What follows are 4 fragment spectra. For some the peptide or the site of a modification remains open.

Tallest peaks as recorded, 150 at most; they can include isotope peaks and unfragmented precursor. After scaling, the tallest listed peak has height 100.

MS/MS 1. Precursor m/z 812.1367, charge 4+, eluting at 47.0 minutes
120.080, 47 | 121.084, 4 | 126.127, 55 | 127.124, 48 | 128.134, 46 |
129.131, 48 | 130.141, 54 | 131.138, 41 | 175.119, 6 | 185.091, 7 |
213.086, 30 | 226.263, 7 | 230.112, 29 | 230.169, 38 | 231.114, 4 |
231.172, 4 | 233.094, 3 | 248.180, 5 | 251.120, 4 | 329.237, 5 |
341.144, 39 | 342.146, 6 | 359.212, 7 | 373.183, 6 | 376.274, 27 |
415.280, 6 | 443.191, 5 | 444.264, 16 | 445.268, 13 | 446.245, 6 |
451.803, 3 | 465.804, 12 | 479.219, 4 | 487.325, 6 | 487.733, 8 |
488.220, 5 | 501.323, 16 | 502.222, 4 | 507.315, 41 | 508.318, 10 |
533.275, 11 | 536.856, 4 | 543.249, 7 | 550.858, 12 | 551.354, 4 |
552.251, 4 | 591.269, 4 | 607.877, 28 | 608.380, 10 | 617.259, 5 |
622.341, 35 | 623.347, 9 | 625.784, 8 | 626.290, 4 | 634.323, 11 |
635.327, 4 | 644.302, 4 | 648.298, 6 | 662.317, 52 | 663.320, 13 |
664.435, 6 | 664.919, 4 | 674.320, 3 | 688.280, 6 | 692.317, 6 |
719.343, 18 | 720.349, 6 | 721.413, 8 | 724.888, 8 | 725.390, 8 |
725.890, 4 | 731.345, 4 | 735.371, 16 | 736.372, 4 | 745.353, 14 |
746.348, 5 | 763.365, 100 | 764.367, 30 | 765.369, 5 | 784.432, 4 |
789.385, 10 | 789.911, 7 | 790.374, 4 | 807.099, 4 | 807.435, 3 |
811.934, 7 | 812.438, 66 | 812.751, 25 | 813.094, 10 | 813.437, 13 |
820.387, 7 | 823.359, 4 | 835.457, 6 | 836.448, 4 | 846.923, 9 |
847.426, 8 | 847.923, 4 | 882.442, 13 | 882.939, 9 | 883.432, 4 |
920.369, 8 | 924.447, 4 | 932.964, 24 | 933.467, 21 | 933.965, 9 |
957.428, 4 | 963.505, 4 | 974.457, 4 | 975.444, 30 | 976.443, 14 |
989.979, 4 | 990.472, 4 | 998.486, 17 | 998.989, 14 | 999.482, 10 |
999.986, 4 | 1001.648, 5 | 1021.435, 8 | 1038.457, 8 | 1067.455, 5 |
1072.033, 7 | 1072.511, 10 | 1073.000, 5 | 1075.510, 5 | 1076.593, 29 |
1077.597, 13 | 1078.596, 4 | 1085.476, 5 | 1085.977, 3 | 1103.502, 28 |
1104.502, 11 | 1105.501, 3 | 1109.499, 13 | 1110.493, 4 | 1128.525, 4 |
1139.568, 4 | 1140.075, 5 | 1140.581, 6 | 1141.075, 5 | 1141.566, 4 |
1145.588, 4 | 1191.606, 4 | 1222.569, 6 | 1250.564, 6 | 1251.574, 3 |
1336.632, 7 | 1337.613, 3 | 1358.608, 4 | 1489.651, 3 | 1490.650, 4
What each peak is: {"120.080": "F immonium", "121.084": "F immonium iso1", "126.127": "reporter", "127.124": "reporter", "128.134": "reporter", "129.131": "reporter", "130.141": "reporter", "131.138": "reporter", "185.091": "PD-CO internal", "213.086": "PD internal", "230.169": "cleaved tag", "231.172": "cleaved tag iso1", "233.094": "MT internal", "341.144": "PDQ internal", "342.146": "PDQ internal iso1", "359.212": "b(1)", "373.183": "TRN(deam) internal", "376.274": "y(1)", "446.245": "b(2)", "502.222": "DETR internal", "507.315": "y(2)", "508.318": "y(2) iso1", "533.275": "b(3)", "622.341": "y(3)", "623.347": "y(3) iso1", "634.323": "a(4)", "635.327": "a(4) iso1", "644.302": "b(4)-H2O", "662.317": "b(4)", "663.320": "b(4) iso1", "721.413": "y(4)", "724.888": "y(10)++", "725.390": "y(10)++ iso1", "725.890": "y(10)++ iso2", "735.371": "a(5)", "736.372": "a(5) iso1", "745.353": "b(5)-H2O", "763.365": "b(5)", "764.367": "b(5) iso1", "765.369": "b(5) iso2", "835.457": "y(5)", "846.923": "y(12)++", "847.426": "y(12)++ iso1", "847.923": "y(12)++ iso2", "882.442": "y(13)++", "882.939": "y(13)++ iso1", "924.447": "y(14)-NH3++", "932.964": "y(14)++", "933.467": "y(14)++ iso1", "933.965": "y(14)++ iso2", "957.428": "b(7)-H2O", "963.505": "y(6)", "975.444": "b(7)", "976.443": "b(7) iso1", "989.979": "y(15)-NH3++", "990.472": "y(15)-NH3++ iso1", "998.486": "y(15)++", "998.989": "y(15)++ iso1", "1075.510": "a(8)", "1076.593": "y(7)", "1077.597": "y(7) iso1", "1078.596": "y(7) iso2", "1085.476": "b(17)++", "1085.977": "b(17)++ iso1", "1103.502": "b(8)", "1104.502": "b(8) iso1", "1105.501": "b(8) iso2", "1222.569": "a(9)", "1250.564": "b(9)", "1251.574": "b(9) iso1"}
Ranked matches:
* (tmt)-ESSETPDQFMTADETRN(deam)LQNVDMK(tmt) (near certain, 98%)

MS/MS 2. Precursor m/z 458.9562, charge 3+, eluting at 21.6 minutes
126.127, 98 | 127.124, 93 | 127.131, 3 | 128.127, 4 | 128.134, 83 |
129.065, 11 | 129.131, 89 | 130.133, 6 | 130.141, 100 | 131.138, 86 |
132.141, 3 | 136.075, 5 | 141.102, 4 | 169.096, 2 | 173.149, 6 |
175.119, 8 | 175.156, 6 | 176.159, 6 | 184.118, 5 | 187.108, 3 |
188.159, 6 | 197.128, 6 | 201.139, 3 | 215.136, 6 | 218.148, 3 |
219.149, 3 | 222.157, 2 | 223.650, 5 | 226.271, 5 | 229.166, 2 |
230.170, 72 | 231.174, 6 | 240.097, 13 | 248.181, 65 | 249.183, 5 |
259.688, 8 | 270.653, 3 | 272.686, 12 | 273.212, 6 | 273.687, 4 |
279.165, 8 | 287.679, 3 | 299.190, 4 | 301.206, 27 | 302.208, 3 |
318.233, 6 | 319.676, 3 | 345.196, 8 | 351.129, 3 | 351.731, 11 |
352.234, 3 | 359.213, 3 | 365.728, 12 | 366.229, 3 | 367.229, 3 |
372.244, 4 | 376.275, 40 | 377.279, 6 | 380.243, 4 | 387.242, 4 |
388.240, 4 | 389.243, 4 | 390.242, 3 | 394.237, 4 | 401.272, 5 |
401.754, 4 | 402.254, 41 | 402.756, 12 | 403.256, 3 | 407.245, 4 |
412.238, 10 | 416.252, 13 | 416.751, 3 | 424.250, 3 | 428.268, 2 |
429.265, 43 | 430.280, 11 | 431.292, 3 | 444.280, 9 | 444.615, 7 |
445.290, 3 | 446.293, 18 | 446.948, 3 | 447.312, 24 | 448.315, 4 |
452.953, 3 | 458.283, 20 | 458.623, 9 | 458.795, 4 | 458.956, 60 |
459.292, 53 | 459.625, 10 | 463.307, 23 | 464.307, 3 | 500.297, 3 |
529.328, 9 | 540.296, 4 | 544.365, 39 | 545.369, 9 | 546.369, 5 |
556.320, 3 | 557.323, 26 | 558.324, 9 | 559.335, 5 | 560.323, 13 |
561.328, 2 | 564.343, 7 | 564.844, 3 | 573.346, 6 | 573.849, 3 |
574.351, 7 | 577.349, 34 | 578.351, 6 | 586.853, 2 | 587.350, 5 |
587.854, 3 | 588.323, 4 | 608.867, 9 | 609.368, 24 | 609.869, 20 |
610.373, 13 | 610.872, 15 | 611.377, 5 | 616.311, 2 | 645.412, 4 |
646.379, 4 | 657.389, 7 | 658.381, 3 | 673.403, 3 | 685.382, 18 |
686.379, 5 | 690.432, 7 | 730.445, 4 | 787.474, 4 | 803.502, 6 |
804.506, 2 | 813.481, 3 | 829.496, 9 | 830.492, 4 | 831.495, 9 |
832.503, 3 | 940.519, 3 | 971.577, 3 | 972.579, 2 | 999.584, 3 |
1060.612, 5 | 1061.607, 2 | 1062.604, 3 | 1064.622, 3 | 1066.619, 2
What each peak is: {"126.127": "reporter", "127.124": "reporter", "127.131": "reporter", "128.127": "reporter", "128.134": "reporter", "129.131": "reporter", "130.133": "reporter", "130.141": "reporter", "131.138": "reporter", "132.141": "reporter iso1", "230.170": "cleaved tag", "231.174": "cleaved tag iso1", "272.686": "y(3)++", "365.728": "b(5)++", "366.229": "b(5)++ iso1", "376.275": "y(1)", "377.279": "y(1) iso1", "387.242": "y(6)++", "407.245": "b(6)-H2O++", "416.252": "b(6)++", "416.751": "b(6)++ iso1", "430.280": "y(2)-NH3", "447.312": "y(2)", "448.315": "y(2) iso1", "452.953": "parent-H2O+++", "458.956": "parent+++", "459.292": "parent+++ iso1", "459.625": "parent+++ iso2", "500.297": "b(8)++", "544.365": "y(3)", "545.369": "y(3) iso1", "546.369": "y(3) iso2", "645.412": "y(4)", "730.445": "b(5)", "803.502": "a(6)", "804.506": "a(6) iso1", "813.481": "b(6)-H2O", "831.495": "b(6)", "832.503": "b(6) iso1", "999.584": "b(8)"}
Ranked matches:
* K(tmt)FPGATPAK(tmt) (long shot, 35%)

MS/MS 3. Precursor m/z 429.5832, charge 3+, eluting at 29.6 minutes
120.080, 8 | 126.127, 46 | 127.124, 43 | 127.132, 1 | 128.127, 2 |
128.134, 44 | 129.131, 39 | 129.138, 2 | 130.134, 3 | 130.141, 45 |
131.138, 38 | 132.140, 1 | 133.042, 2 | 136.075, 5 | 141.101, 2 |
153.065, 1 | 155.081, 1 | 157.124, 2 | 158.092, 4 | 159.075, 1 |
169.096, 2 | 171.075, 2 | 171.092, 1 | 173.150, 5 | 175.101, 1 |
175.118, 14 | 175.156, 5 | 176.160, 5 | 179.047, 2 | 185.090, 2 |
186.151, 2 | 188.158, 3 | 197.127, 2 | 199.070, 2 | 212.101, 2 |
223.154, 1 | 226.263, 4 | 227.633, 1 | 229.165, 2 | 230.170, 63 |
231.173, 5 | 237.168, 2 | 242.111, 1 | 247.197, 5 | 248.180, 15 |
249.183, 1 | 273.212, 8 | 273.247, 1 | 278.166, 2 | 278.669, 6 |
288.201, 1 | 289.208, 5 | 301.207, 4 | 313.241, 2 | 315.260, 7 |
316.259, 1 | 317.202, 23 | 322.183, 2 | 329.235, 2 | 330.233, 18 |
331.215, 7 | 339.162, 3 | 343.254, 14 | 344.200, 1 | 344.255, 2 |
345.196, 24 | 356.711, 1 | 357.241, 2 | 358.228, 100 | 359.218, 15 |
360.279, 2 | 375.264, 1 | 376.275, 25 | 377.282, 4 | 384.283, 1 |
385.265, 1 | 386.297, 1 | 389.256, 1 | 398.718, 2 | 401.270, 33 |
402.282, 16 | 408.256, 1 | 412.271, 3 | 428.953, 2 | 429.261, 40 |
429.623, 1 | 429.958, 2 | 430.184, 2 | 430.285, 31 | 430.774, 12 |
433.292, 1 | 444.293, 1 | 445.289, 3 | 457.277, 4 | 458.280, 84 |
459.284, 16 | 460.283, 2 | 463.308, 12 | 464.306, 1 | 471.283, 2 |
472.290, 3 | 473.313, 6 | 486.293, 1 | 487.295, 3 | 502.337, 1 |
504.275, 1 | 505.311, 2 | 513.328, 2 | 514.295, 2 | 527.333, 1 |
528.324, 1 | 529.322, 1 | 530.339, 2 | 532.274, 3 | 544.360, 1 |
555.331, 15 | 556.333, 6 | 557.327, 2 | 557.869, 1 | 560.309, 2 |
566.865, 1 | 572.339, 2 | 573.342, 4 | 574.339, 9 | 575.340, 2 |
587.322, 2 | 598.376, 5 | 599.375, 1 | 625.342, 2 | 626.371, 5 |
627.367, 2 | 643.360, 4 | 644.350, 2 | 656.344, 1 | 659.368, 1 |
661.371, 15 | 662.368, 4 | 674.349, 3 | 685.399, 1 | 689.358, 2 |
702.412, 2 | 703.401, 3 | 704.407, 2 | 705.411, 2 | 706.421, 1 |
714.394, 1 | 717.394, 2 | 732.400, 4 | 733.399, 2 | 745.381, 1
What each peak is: {"126.127": "reporter", "127.124": "reporter", "127.132": "reporter", "128.127": "reporter", "128.134": "reporter", "129.131": "reporter", "129.138": "reporter", "130.134": "reporter", "130.141": "reporter", "131.138": "reporter", "132.140": "reporter iso1", "223.154": "y(2)-H2O++", "230.170": "cleaved tag", "231.173": "cleaved tag iso1", "315.260": "a(1)", "322.183": "y(4)-H2O++", "343.254": "b(1)", "344.255": "b(1) iso1", "376.275": "y(1)", "377.282": "y(1) iso1", "458.280": "b(2)", "459.284": "b(2) iso1", "460.283": "b(2) iso2", "463.308": "y(2)", "527.333": "a(3)", "555.331": "b(3)", "556.333": "b(3) iso1", "574.339": "y(3)-H2O", "575.340": "y(3)-H2O iso1", "598.376": "a(4)", "599.375": "a(4) iso1", "626.371": "b(4)", "643.360": "y(4)-H2O", "644.350": "y(4)-NH3", "661.371": "y(4)", "662.368": "y(4) iso1", "714.394": "y(5)-H2O", "732.400": "y(5)", "733.399": "y(5) iso1"}
Ranked matches:
* (tmt)-IDPAS(-h2o)ESK(tmt) (toss-up, 60%)
* (tmt)-IDPASE(-h2o)SK(tmt) (long shot, 25%)
Same sequence; the site is what is uncertain.

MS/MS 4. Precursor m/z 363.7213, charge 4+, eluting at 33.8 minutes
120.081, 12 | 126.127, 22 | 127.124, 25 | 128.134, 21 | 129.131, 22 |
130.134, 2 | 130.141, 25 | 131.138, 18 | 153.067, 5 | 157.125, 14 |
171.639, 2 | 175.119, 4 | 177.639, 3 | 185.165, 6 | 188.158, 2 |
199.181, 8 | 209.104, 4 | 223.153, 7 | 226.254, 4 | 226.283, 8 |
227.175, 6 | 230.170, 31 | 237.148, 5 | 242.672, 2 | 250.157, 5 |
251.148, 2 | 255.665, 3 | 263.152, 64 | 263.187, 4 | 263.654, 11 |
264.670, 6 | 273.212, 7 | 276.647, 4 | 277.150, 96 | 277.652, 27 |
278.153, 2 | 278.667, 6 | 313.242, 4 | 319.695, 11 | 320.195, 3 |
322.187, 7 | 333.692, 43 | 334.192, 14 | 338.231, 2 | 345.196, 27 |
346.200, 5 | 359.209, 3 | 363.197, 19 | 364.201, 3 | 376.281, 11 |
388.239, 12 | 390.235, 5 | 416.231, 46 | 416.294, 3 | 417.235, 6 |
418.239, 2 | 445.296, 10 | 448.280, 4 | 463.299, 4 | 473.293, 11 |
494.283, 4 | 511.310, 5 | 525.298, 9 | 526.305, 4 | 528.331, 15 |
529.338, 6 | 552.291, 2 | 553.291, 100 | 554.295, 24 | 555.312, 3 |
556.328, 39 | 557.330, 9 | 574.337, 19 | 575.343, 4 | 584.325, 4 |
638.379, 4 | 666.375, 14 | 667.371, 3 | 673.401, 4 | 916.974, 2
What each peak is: {"126.127": "reporter", "127.124": "reporter", "128.134": "reporter", "129.131": "reporter", "130.134": "reporter", "130.141": "reporter", "131.138": "reporter", "199.181": "LL-CO internal", "209.104": "AH internal", "223.153": "y(2)++", "227.175": "LL internal", "230.170": "cleaved tag", "251.148": "HL internal", "277.150": "b(3)++", "277.652": "b(3)++ iso1", "278.153": "b(3)++ iso2", "278.667": "y(3)-H2O++", "322.187": "AHL internal", "333.692": "b(4)++", "334.192": "b(4)++ iso1", "345.196": "b(1)", "346.200": "b(1) iso1", "388.239": "a(2)", "390.235": "b(5)++", "416.231": "b(2)", "417.235": "b(2) iso1", "418.239": "b(2) iso2", "445.296": "y(2)", "463.299": "HLLV internal", "525.298": "a(3)", "526.305": "a(3) iso1", "553.291": "b(3)", "554.295": "b(3) iso1", "556.328": "y(3)-H2O", "557.330": "y(3)-H2O iso1", "574.337": "y(3)", "575.343": "y(3) iso1", "638.379": "a(4)", "666.375": "b(4)", "673.401": "y(4)"}
Ranked matches:
* (tmt)-DAHLLVES(-h2o)K(tmt) (very likely, 85%)
* (tmt)-DAHLLVE(-h2o)SK(tmt) (long shot, 5%)
Same sequence; the site is what is uncertain.

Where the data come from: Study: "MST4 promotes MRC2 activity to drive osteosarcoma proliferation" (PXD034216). Organism(s): Homo sapiens. Enzymatic digestion was performed using trypsin. Data were collected with HCD fragmentation on Orbitrap Fusion.